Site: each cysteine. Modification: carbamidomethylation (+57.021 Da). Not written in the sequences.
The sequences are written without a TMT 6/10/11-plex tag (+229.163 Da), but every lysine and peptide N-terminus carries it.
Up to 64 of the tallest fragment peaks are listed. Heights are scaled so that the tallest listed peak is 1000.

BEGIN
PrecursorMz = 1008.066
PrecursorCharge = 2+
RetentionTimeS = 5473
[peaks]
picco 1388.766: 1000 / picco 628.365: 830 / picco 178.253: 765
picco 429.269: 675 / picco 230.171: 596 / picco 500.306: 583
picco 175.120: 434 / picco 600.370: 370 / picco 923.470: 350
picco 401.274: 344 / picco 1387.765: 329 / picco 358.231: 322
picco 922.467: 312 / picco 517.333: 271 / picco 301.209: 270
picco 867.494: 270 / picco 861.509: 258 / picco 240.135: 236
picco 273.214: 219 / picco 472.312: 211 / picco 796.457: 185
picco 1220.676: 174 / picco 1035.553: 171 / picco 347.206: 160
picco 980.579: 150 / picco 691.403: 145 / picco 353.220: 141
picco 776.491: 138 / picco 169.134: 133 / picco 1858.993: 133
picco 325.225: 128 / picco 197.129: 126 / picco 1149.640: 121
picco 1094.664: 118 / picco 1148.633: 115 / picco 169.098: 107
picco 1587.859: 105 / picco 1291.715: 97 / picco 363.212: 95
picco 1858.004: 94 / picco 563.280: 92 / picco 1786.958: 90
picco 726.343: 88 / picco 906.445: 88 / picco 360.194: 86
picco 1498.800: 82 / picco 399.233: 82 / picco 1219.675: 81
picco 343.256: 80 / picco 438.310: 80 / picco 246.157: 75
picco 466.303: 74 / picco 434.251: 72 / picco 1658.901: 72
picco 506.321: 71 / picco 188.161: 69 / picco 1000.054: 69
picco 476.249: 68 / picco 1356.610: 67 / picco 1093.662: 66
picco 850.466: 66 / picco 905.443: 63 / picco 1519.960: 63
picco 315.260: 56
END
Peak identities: 175.120 y1 | 246.157 y2 | 347.206 y3 | 476.249 y4 | 563.280 y5 | 726.343 y6 | 922.467 y8 | 1035.553 y9 | 1148.633 y10 | 1219.675 y11 | 1387.765 y13 | 301.209 b1 | 358.231 b2 | 429.269 b3 | 500.306 b4 | 628.365 b5 | 796.457 b7 | 867.494 b8 | 980.579 b9 | 1093.662 b10 | 905.443 y8-NH3 | 1498.800 y14-NH3 | 850.466 b8-NH3 | 273.214 a1 | 401.274 a3 | 472.312 a4 | 600.370 a5 | 169.098 int PA | 169.134 int PV-CO | 197.129 int PV | 240.135 int PAA | 353.220 int PAAI | 360.194 int PVY | 466.303 int PAAIL | 230.171 whole tag | 923.470 y8 iso1 | 1149.640 y10 iso1
Interpretation: AGAAQPAAILPVYSETAR [almost certain]
Molecular formula: C87[13C]4H148N23[15N]O27
Explained intensity: 66%
Cleavages seen: 15 of 17
From protein: ATP-dependent DNA helicase RecG (Dhaf_3834, B8FS62)
Taxon: Desulfitobacterium hafniense
Precursor neutral mass: 2014.117 Da

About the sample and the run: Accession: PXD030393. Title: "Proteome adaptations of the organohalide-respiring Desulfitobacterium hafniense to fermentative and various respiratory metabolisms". The biological material was derived from Desulfitobacterium hafniense DCB-2. Experimental condition: strain: DCB-2; material: cells; extract: OFF-Gel peptide fraction; fraction: 07. The digestion used trypsin. Tandem mass spectra were obtained on Orbitrap Fusion Lumos by means of HCD fragmentation.